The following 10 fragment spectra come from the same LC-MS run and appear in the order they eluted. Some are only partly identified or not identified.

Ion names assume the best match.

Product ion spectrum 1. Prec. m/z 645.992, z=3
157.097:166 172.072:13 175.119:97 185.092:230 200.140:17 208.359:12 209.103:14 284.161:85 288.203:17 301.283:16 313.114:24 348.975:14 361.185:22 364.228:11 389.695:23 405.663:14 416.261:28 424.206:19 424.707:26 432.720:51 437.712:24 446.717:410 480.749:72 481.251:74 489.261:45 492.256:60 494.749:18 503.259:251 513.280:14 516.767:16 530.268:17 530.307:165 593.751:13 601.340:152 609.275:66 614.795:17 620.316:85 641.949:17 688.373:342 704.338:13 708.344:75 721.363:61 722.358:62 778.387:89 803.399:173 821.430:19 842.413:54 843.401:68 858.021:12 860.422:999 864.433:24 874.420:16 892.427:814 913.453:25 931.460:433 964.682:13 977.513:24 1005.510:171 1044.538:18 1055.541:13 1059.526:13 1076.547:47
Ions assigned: 175.119 (y1), 288.203 (y2), 416.261 (y3), 530.307 (y4), 601.340 (y5), 688.373 (y6), 803.399 (y7), 860.422 (y8), 931.460 (y9), 1044.538 (y10), 185.092 (b2), 284.161 (b3), 492.256 (b5), 620.316 (b6), 721.363 (b7), 361.185 (b7++), 778.387 (b8), 389.695 (b8++), 892.427 (b9), 446.717 (b9++), 1005.510 (b10), 503.259 (b10++), 1076.547 (b11), 513.280 (y4-NH3), 842.413 (y8-H2O), 843.401 (y8-NH3), 913.453 (y9-H2O), 704.338 (b7-NH3), 874.420 (b9-H2O), 437.712 (b9-H2O++), 494.749 (b10-NH3++), 1059.526 (b11-NH3), 530.268 (b11-NH3++), 157.097 (a2), 864.433 (a9), 977.513 (a10), 172.072 (int(GN)), 209.103 (int(AH))
Proposed peptide: (+26.02)-SAVAHQTGNLAGDSANQLR (good)
Mods: an acetaldehyde adduct on the N-terminus
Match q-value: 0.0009
Source protein: Carboxysome assembly protein CcmM (ccmM, P72758)
Position in protein: 352-370
Measured neutral mass: 1934.954 Da
Order not fixed by the main ion series: S1-A2, A4-H5

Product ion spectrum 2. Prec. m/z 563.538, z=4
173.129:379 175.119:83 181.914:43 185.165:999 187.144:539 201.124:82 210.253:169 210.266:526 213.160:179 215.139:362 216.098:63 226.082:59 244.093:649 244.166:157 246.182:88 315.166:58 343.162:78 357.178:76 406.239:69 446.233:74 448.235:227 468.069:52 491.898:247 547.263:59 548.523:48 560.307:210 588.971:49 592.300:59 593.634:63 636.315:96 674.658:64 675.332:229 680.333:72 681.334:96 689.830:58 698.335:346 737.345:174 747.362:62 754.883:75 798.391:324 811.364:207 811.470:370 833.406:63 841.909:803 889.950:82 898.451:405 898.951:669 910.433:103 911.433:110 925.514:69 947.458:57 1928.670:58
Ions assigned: 246.182 (y2), 560.307 (y5), 675.332 (y6), 343.162 (y9+++), 592.300 (y10++), 698.335 (y12++), 754.883 (y13++), 798.391 (y14++), 841.909 (y15++), 898.451 (y16++), 680.333 (y18+++), 213.160 (b2), 185.165 (a2), 357.178 (int(N(+0.98)QL)), 898.951 (y16++ isotope)
Proposed peptide: LVN(+0.98)QLSSLPDRNTHN(+0.98)GQEVK (good); alternatively LVNQ(+0.98)LSSLPDRNTHN(+0.98)GQEVK (speculative)
Too few site-determining ions to place the modification firmly.
Mods: deamidation on N3 and deamidation on N15
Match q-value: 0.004
Source protein: GTP cyclohydrolase 1 (folE, Q55759)
Position in protein: 18-37
Measured neutral mass: 2250.123 Da
Order not fixed by the main ion series: L1-V2, N3-Q4, P9-D10, N12-H14, G16-E18, V19-K20

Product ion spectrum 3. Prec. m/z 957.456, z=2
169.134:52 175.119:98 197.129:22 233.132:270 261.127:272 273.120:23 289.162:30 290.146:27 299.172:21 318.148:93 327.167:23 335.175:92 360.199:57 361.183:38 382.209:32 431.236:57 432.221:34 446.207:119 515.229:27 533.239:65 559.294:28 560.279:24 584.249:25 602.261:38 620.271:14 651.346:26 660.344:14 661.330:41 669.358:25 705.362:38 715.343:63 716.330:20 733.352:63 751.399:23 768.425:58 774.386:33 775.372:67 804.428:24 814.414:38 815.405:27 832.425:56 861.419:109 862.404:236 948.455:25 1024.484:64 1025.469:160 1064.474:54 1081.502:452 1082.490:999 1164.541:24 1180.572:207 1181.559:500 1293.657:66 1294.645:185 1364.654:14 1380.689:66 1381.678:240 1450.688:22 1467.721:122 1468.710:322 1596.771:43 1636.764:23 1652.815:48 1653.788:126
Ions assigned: 175.119 (y1), 290.146 (y2), 361.183 (y3), 432.221 (y4), 560.279 (y5), 661.330 (y6), 775.372 (y7), 862.404 (y8), 1025.469 (y9), 1082.490 (y10), 1181.559 (y11), 1294.645 (y12), 1381.678 (y13), 1468.710 (y14), 1596.771 (y15), 1653.788 (y16), 261.127 (b2), 318.148 (b3), 446.207 (b4), 533.239 (b5), 620.271 (b6), 733.352 (b7), 832.425 (b8), 273.120 (y2-NH3), 1064.474 (y10-H2O), 1164.541 (y11-NH3), 1364.654 (y13-NH3), 1450.688 (y14-H2O), 1636.764 (y16-NH3), 197.129 (b2-CH4SO), 382.209 (b4-CH4SO), 515.229 (b5-H2O), 602.261 (b6-H2O), 669.358 (b7-CH4SO), 715.343 (b7-H2O), 716.330 (b7-NH3), 768.425 (b8-CH4SO), 814.414 (b8-H2O), 815.405 (b8-NH3), 233.132 (a2), 705.362 (a7), 804.428 (a8), 948.455 (p-H2O++), 299.172 (int(LGQ))
Proposed peptide: M(+15.99)LGQSSLVGYSNTQAAN(+0.98)R (tentative); alternatively M(+15.99)LGQSSLVGYSN(+0.98)TQAANR (speculative); alternatively M(+15.99)LGQSSLVGYSNTQ(+0.98)AANR (speculative)
Too few site-determining ions to place the modification firmly.
Source protein: Phycobilisome 8.9 kDa linker polypeptide, phycocyanin-associated, rod (cpcD, P73202)
Position in protein: 1-18
Measured neutral mass: 1912.897 Da

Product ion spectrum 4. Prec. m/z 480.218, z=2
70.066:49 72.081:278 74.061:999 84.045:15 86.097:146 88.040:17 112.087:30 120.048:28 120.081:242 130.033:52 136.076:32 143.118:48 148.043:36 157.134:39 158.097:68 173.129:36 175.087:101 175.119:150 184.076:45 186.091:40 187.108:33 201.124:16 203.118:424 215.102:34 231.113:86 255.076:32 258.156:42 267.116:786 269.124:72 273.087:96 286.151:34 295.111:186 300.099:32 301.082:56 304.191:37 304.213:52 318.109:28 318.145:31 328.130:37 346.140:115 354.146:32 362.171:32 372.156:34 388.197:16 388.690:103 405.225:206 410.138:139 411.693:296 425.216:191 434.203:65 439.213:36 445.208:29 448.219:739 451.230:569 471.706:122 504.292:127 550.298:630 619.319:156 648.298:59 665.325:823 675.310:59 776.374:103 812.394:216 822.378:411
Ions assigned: 175.119 (y1), 451.230 (y3), 550.298 (y4), 665.325 (y5), 812.394 (y6), 295.111 (b2), 410.138 (b3), 286.151 (y2-H2O), 434.203 (y3-NH3), 648.298 (y5-NH3), 231.113 (b2-CH4SO), 346.140 (b3-CH4SO), 445.208 (b4-CH4SO), 120.048 (a1), 267.116 (a2), 448.219 (p-CH4SO++), 471.706 (p-NH3++), 187.108 (int(DV-CO)), 215.102 (int(DV)), 362.171 (int(FDV)), 72.081 (immonium V), 88.040 (immonium D), 112.087 (immonium R-NH3), 120.081 (immonium F)
Proposed peptide: M(+15.99)FDVFT(+27.99)R (good)
Mods: oxidation on M1 and formylation on T6
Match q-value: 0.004
Source protein: C-phycocyanin beta subunit (cpcB, Q54714)
Position in protein: 1-7
Measured neutral mass: 958.421 Da
Order not fixed by the main ion series: F5-T6

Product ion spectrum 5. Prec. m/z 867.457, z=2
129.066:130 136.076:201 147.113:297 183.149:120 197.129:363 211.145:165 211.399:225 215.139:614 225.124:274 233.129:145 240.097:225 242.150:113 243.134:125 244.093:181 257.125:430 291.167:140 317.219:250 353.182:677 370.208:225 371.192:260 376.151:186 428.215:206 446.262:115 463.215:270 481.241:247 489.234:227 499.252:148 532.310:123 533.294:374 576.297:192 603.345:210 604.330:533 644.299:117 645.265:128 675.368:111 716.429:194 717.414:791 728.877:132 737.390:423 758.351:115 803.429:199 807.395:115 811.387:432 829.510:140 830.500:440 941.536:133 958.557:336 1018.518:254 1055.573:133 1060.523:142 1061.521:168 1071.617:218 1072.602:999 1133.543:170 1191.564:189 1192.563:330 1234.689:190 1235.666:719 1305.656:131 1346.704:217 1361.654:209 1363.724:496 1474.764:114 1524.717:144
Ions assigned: 147.113 (y1), 317.219 (y3), 446.262 (y4), 533.294 (y5), 604.330 (y6), 717.414 (y7), 830.500 (y8), 958.557 (y9), 1072.602 (y10), 1235.666 (y11), 1363.724 (y12), 243.134 (b2), 371.192 (b3), 499.252 (b4), 941.536 (y9-NH3), 1055.573 (y10-NH3), 1346.704 (y12-NH3), 1474.764 (y13-NH3), 737.390 (y13-H2O++), 225.124 (b2-H2O), 353.182 (b3-H2O), 481.241 (b4-H2O), 644.299 (b5-H2O), 758.351 (b6-H2O), 215.139 (a2), 242.150 (int(IQ)), 257.125 (int(QQ)), 370.208 (int(IQQ)), 136.076 (immonium Y)
Proposed peptide: EIQQYNQILASQ(+0.98)GLK (firm)
Mods: deamidation on Q12
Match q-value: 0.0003
Source protein: Phycobiliprotein ApcE (apcE, Q55544)
Position in protein: 818-832
Measured neutral mass: 1732.899 Da
Order not fixed by the main ion series: E1-I2, G13-L14

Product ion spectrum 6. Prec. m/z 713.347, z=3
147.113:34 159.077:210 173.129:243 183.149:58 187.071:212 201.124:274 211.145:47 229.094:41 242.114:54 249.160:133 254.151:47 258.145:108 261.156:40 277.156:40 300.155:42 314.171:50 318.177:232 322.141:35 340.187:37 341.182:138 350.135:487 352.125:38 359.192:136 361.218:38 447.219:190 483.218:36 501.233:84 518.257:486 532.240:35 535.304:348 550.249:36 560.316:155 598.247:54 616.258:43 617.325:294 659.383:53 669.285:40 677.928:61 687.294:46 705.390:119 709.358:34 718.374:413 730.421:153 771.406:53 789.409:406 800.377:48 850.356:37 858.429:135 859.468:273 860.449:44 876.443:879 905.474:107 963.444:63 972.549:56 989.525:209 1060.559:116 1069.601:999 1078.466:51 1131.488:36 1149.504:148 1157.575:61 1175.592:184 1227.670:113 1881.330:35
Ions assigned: 147.113 (y1), 261.156 (y2), 318.177 (y3), 447.219 (y4), 518.257 (y5), 617.325 (y6), 718.374 (y7), 789.409 (y8), 876.443 (y9), 989.525 (y10), 1060.559 (y11), 1175.592 (y12), 187.071 (b2), 350.135 (b3), 550.249 (b5), 850.356 (b8), 963.444 (b9), 1078.466 (b10), 1149.504 (b11), 501.233 (y5-NH3), 771.406 (y8-H2O), 858.429 (y9-H2O), 1157.575 (y12-H2O), 532.240 (b5-H2O), 1131.488 (b11-H2O), 159.077 (a2), 322.141 (a3), 173.129 (int(LS-CO)), 201.124 (int(LS)), 249.160 (int(YL-CO)), 258.145 (int(LSG)), 277.156 (int(YL)), 300.155 (int(LDA)), 359.192 (int(SATV))
Proposed peptide: GEYLSGS(+27.99)QLDALSATVAEGNK (good)
Mods: formylation on S7
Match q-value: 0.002
Source protein: C-phycocyanin beta subunit (cpcB, Q54714)
Position in protein: 16-36
Measured neutral mass: 2137.019 Da
Order not fixed by the main ion series: G1-E2, L4-S5, G6-Q8

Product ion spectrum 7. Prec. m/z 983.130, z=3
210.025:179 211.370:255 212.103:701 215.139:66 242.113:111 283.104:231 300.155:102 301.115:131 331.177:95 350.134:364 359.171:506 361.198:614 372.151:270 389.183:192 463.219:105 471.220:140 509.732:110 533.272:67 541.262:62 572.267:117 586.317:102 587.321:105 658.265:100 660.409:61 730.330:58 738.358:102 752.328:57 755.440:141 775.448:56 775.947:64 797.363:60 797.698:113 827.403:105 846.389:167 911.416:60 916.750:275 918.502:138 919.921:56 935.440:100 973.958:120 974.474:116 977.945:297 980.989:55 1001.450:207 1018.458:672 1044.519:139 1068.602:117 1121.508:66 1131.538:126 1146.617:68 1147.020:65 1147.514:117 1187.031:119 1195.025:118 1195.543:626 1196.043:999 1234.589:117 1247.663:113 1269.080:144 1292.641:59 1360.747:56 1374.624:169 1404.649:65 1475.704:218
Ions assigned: 361.198 (y2), 1018.458 (y8), 509.732 (y8++), 1131.538 (y9), 1404.649 (y11), 1475.704 (y12), 738.358 (y12++), 919.921 (y15++), 1001.450 (y16++), 1147.020 (y18++), 1195.543 (y19++), 1269.080 (y20++), 1374.624 (y22++), 916.750 (y22+++), 846.389 (y14-H2O++), 911.416 (y15-NH3++), 1187.031 (y19-NH3++), 359.171 (int(PNF)), 389.183 (int(PYQ)), 658.265 (int(PKDDSD)), 752.328 (int(PYQYEA)), 1147.514 (y18++ isotope), 1196.043 (y19++ isotope)
Proposed peptide: VVPNFPYQYEAYAC(+57.02)LLPKDDSDWR via the M+1 peak (good)
Mods: carbamidomethylation on C14
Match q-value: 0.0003
Source protein: Sll0224 protein (sll0224, P72707)
Position in protein: 213-236
Measured neutral mass: 2946.368 Da (M+1 peak)
Order not fixed by the main ion series: P3-N4, Y7-Q8, E10-Y12, C14-L15, P17-D22, W23-R24

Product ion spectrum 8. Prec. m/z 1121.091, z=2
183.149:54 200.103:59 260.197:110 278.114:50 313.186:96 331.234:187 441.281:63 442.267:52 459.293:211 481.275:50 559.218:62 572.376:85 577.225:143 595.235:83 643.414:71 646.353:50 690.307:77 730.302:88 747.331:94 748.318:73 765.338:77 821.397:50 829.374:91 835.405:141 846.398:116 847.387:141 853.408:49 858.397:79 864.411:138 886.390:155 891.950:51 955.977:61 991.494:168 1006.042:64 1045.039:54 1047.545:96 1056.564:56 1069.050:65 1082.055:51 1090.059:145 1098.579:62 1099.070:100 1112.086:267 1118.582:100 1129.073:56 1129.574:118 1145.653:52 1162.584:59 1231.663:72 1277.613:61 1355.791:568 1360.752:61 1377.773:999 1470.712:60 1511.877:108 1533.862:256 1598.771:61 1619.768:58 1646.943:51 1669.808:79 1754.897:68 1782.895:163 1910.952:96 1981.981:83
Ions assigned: none made
Proposed peptide: no confident match
Measured neutral mass: 2240.167 Da

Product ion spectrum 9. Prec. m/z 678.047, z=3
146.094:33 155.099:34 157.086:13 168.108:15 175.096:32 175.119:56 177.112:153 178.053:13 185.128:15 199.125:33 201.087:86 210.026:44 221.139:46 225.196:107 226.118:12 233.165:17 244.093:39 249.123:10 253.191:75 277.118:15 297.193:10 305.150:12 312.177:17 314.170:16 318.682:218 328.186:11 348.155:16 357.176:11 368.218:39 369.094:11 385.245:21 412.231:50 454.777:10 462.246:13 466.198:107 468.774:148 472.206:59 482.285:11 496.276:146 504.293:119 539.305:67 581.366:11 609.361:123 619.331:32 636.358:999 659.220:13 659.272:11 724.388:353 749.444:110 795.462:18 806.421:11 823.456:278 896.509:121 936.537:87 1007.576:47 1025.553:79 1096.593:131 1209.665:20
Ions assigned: 175.119 (y1), 312.177 (y2), 482.285 (y4), 539.305 (y5), 636.358 (y6), 318.682 (y6++), 749.444 (y7), 896.509 (y8), 1025.553 (y9), 1096.593 (y10), 1209.665 (y11), 253.191 (b2), 368.218 (b3), 496.276 (b4), 609.361 (b5), 724.388 (b6), 823.456 (b7), 936.537 (b8), 1007.576 (b9), 619.331 (y6-NH3), 225.196 (a2), 581.366 (a5), 795.462 (a7), 185.128 (int(IA)), 201.087 (int(AE)), 226.118 (int(PGA)), 244.093 (int(DQ)), 249.123 (int(EF-CO)), 277.118 (int(EF)), 314.170 (int(IAE)), 328.186 (int(IDV)), 348.155 (int(AEF)), 357.176 (int(LDQ)), 462.246 (int(PGAVH)), 472.206 (int(DQID))
Proposed peptide: (+26.02)-ILDQIDVIAEFIPGAVHR (good)
Mods: an acetaldehyde adduct on the N-terminus
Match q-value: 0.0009
Source protein: Slr0848 protein (slr0848, Q55436)
Position in protein: 57-74
Measured neutral mass: 2031.119 Da
Order not fixed by the main ion series: I1-L2, A15-V16

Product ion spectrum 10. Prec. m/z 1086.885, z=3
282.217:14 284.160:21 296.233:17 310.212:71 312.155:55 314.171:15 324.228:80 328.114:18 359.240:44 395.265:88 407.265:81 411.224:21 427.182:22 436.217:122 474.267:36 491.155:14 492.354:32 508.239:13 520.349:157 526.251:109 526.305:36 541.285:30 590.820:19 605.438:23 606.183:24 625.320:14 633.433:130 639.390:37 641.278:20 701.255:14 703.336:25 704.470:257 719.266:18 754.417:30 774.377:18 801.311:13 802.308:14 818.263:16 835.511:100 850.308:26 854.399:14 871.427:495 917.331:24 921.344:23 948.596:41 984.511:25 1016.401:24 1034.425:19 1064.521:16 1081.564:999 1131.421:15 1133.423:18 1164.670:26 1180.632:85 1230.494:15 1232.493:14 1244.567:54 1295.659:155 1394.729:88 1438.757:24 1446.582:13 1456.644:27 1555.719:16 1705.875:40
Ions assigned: 359.240 (y3), 474.267 (y4), 703.336 (y6), 774.377 (y7), 871.427 (y8), 436.217 (y8++), 984.511 (y9), 1081.564 (y10), 541.285 (y10++), 1180.632 (y11), 590.820 (y11++), 1295.659 (y12), 1394.729 (y13), 1705.875 (y16), 310.212 (b3), 407.265 (b4), 520.349 (b5), 633.433 (b6), 704.470 (b7), 835.511 (b8), 948.596 (b9), 1164.670 (b11), 854.399 (y8-NH3), 282.217 (a3), 492.354 (a5), 605.438 (a6), 312.155 (int(PDV)), 314.171 (int(DVV)), 324.228 (int(IPI)), 328.114 (int(DPD)), 395.265 (int(PIIA)), 411.224 (int(PDVV)), 427.182 (int(DPDV)), 491.155 (int(DTNC(+57.02))), 526.251 (int(PDVVD)), 526.305 (int(PIIAM)), 625.320 (int(PDVVDV)), 639.390 (int(PIIAML))
Proposed peptide: (+26.02)-LGIPIIAMLDTNC(+57.02)DPDVVDVPIPANDDAIR (good)
Mods: an acetaldehyde adduct on the N-terminus and carbamidomethylation on C13
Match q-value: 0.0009
Source protein: Small ribosomal subunit protein uS2 (rpsB, P74071)
Position in protein: 179-208
Measured neutral mass: 3257.633 Da
Order not fixed by the main ion series: L1-I3, D10-T11, N12-D14, P15-V17, N25-D26, A28-R30

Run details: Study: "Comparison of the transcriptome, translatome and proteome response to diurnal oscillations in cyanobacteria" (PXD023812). The specimen is from Synechocystis sp. PCC 6803 substr. GT-I. Cleavage enzyme: trypsin. Tandem mass spectra were obtained on Q Exactive HF by means of HCD fragmentation.